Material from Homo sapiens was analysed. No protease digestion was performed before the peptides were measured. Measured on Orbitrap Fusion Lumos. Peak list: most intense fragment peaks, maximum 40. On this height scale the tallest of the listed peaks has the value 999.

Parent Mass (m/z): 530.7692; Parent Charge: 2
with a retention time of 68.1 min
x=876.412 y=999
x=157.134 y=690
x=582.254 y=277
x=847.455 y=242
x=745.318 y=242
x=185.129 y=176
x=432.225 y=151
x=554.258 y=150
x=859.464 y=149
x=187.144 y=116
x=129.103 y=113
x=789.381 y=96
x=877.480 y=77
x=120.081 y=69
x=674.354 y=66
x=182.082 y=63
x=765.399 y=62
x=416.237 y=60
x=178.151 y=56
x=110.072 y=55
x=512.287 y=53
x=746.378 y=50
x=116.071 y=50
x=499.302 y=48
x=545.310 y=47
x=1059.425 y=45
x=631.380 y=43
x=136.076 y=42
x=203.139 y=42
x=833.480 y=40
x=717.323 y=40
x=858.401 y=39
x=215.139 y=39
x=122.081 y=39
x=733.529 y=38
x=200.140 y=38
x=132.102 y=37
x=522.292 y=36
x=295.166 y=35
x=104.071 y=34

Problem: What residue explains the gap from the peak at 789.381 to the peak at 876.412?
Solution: Gap: 87.031 | Match: serine (S) | Residue mass: 87.032

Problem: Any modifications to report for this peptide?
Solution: No, none to report.

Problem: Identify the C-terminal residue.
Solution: Residue: leucine or isoleucine (L/I).

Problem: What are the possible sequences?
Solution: AISDELHYL (prob. 99%)

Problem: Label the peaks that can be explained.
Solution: {"876.412": "y7", "157.134": "a2", "185.129": "b2", "432.225": "y3", "789.381": "y6", "674.354": "y5", "110.072": "immonium H", "545.310": "y4", "136.076": "immonium Y", "858.401": "y7-H2O", "132.102": "y1", "295.166": "y2"}

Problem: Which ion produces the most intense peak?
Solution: For m/z 876.412, the assignment is y7: the last 7 residues (SDELHYL), charge 1+.

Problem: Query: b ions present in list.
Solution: b2.

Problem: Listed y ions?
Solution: y1, y2, y3, y4, y5, y6 and y7.